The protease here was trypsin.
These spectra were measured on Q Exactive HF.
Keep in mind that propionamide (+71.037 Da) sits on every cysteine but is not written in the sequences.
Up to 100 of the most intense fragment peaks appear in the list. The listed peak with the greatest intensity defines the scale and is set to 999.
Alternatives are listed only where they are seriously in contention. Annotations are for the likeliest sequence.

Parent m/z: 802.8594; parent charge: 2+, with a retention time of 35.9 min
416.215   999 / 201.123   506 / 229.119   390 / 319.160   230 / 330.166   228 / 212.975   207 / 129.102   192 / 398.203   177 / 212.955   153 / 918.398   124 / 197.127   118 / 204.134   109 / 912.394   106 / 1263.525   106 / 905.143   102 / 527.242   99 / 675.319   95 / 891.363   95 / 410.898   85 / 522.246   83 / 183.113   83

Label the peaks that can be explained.
129.10 = y1-18, 201.12 = a2, 204.13 = y2, 229.12 = b2, 319.16 = y3, 330.17 = int LSE, 398.20 = y4-18, 416.22 = y4, 527.24 = y5-17, 675.32 = y6, 912.39 = b8-18, 918.40 = y8, 1263.53 = y11

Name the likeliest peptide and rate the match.
EVLSEENEMQPN[Deamidated]GK
Confidence in the match: 0.98

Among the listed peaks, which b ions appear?
b2.

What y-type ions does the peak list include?
y2, y3, y4, y6, y8 and y11.